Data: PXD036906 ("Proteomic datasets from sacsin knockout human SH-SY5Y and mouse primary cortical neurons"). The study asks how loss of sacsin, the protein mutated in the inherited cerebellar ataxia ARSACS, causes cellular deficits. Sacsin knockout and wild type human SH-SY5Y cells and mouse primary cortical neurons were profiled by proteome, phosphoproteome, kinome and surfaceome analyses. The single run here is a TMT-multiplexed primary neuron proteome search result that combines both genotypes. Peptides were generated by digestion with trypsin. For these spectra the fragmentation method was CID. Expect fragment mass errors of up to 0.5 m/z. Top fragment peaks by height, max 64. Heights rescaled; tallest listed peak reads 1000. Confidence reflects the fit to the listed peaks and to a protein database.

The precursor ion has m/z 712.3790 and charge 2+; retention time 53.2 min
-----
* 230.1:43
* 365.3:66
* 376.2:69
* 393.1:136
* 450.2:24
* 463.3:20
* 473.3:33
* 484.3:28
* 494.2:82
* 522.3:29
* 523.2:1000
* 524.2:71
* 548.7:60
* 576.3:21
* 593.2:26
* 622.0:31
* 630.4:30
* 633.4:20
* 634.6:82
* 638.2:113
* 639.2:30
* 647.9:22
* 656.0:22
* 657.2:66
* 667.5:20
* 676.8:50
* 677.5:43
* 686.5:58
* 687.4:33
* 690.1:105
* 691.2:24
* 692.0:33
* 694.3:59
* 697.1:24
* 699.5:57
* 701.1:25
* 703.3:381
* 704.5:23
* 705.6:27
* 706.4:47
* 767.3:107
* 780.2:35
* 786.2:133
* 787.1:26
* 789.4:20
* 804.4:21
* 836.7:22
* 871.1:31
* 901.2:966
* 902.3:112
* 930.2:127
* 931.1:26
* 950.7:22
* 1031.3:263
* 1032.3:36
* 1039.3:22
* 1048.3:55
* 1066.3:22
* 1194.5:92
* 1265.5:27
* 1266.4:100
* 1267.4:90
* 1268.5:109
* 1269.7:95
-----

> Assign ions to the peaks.
y1 376.2; y2 523.2; y3 638.2; y4 767.3; y5 930.2; y6 1031.3; b1 393.1; b2 494.2; b3 657.2; b4 786.2; b5 901.2; b6 1048.3; p-H2O++ 703.3; y2 isotope 524.2; b4 isotope 787.1; b5 isotope 902.3; y5 isotope 931.1; y6 isotope 1032.3

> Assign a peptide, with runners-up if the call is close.
[+229.1629]-YTYEDFK[+229.1629] (near certain, 99%)

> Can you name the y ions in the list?
y1, y2, y3, y4, y5 and y6.

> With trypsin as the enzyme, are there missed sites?
Zero.

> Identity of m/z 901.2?
The signal at m/z 901.2 corresponds to b5, namely the first 5 residues (YTYED), charge 1+.